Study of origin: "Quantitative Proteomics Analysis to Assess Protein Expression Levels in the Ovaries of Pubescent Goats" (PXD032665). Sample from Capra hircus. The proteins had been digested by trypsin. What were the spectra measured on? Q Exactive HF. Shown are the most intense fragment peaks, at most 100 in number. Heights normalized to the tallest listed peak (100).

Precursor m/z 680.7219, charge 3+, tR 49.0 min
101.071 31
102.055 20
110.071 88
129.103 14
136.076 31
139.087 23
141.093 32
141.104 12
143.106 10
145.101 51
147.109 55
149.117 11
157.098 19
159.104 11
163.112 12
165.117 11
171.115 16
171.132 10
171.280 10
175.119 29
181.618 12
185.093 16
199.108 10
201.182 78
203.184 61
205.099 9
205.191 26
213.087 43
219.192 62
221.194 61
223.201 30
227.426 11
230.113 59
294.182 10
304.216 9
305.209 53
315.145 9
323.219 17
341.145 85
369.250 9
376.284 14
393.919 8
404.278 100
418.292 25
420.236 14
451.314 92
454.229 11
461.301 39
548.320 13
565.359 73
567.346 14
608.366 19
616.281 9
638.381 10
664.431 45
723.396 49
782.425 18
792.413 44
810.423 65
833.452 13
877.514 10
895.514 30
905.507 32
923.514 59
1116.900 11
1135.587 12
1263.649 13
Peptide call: [iTRAQ8plex]-VGFDSLPDQLVNK[iTRAQ8plex] (confidence 0.99)
Elemental formula: C78[13C]14H150N22[15N]2O27
Monoisotopic mass: 2039.1513 Da
Precursor mass error: -3.6 ppm
Intensity explained: 43%
Measured neutral mass: 2039.144 Da
Cleavage: one end was not made by the enzyme
Fragment ions: immonium Q (101.07) | tag ion (305.21) | int(PDQ) (341.15) | a1 (376.28) | b1 (404.28) | y1 (451.31) | int(LPDQ) (454.23) | b2 (461.30) | y2 (565.36) | b3 (608.37) | y3 (664.43) | b4 (723.40) | b5-H2O (792.41) | b5 (810.42) | a6 (895.51) | b6-H2O (905.51) | b6 (923.51) | b8 (1135.59) | b9 (1263.65)